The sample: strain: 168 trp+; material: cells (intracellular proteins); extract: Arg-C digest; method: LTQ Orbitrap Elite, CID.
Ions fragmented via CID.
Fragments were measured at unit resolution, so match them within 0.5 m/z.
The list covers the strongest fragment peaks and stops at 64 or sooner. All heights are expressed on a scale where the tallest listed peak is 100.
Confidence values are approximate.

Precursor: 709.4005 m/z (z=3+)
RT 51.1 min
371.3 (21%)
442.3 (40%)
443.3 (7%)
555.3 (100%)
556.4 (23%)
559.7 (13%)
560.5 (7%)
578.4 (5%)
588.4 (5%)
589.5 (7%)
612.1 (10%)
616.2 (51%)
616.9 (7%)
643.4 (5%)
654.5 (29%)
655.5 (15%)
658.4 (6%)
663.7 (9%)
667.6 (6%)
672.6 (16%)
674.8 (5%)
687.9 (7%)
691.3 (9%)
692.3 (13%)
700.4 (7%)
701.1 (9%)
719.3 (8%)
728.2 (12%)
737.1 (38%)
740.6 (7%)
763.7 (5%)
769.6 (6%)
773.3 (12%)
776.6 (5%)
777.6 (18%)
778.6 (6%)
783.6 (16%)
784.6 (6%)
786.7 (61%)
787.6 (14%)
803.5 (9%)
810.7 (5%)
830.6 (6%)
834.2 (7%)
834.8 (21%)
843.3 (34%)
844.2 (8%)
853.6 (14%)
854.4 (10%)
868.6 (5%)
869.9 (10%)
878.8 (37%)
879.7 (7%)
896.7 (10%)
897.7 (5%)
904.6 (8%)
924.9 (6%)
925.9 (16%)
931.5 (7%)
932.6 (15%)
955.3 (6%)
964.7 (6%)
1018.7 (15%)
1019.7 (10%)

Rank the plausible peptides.
FEVSIKSLNPDLEVIAPVR
Estimated confidence: 99%

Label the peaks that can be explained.
371.3 [y3] | 442.3 [y4] | 443.3 [y4 isotope] | 555.3 [y5 or y10++] | 612.1 [y11++] | 616.2 [b11++] | 654.5 [y6] | 655.5 [y6 isotope] | 672.6 [b12++] | 737.1 [b13++] | 777.6 [b14-H2O++] | 783.6 [y7] | 784.6 [y7 isotope] | 786.7 [b14++] | 843.3 [b15++] | 878.8 [b16++] | 896.7 [y8] | 897.7 [y8 isotope] | 904.6 [b8] | 925.9 [y17++] | 1018.7 [b9] | 1019.7 [b9 isotope]

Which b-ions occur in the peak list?
b8, b9, b11, b12, b13, b14, b15 and b16.

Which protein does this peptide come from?
Argininosuccinate synthase (argG, O34347), residues 128 to 146.